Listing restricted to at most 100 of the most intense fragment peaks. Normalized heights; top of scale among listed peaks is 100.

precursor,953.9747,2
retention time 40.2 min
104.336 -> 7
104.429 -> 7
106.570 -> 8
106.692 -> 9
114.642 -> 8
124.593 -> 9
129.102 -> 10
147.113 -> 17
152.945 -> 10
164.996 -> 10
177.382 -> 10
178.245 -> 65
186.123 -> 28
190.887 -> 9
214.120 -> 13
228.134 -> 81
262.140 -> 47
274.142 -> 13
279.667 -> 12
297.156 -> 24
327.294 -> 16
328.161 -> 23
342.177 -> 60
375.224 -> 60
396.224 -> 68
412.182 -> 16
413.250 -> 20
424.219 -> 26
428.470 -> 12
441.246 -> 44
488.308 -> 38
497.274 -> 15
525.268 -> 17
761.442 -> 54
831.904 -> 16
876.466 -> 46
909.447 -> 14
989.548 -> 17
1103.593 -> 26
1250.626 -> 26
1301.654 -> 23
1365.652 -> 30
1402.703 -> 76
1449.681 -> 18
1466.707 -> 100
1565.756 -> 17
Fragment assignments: y1-H2O+ (129.102), y1+ (147.113), int NV-CO (186.123), int NV (214.120), b3+ (228.134), y2+ (262.140), int SK(+58.01) (274.142), b4+ (342.177), y3+ (375.224), a5+ (413.250), b5-NH3+ (424.219), b5+ (441.246), y4+ (488.308), b6-NH3+ (525.268), y6+ (761.442), y14-NH3++ (831.904), y7+ (876.466), y8+ (989.548), y9+ (1103.593), y10+ (1250.626), y11-CH4SO+ (1301.654), y11+ (1365.652), y12-CH4SO+ (1402.703), y12-NH3+ (1449.681), y12+ (1466.707)
Best match: GGLNVTDM(+15.99)NLDSK(+58.01)LLDK 0.75
Measured neutral mass: 1905.935 Da

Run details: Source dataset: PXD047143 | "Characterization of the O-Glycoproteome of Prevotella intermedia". The sample was prepared from Prevotella intermedia ATCC 25611 = DSM 20706. The digesting enzyme was trypsin. MS instrument: Orbitrap Fusion Lumos.